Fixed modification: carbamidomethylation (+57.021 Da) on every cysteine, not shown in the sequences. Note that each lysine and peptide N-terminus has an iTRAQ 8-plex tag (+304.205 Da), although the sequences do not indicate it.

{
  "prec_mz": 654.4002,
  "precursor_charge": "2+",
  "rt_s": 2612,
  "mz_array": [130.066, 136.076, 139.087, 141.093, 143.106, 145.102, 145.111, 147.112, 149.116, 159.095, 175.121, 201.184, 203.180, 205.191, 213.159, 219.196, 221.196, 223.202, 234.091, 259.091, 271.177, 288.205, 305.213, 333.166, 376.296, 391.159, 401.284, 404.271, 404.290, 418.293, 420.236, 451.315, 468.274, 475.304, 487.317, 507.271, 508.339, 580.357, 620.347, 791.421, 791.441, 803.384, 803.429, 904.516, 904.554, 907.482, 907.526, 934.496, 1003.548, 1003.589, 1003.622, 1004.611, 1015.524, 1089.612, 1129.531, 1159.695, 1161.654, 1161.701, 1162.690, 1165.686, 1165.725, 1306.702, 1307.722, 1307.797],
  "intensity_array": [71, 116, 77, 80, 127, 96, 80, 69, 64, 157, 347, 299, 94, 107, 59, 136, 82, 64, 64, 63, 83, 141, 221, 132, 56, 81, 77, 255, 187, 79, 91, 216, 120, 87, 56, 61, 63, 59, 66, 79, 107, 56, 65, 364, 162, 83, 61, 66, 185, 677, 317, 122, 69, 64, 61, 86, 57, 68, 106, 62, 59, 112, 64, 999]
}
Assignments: {"y1 +R": 175.121, "y2 +L": 288.205, "y3 +I": 401.284, "y6 +FNE": 791.441, "y7 +L": 904.516, "b5": 907.526, "y2-NH3": 271.177, "b6-NH3": 1003.589, "p": 1307.797, "whole tag": 305.213}
Likeliest peptide: VLFNEILR, confident, 98%
Mods: only the fixed ones
Backbone bonds with an ion: 5 of 7
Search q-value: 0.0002
Precursor neutral mass: 1306.786 Da
Order taken from the database: F3-E5

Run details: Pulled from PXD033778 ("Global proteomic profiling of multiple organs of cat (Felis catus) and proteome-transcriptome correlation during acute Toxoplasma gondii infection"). Organism of origin: Felis catus. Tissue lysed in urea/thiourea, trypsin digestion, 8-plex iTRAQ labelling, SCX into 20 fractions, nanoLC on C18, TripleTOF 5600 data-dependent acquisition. Sample details: time: 7 days post-infection. The proteins underwent trypsin digestion. Spectrometer: TripleTOF 5600.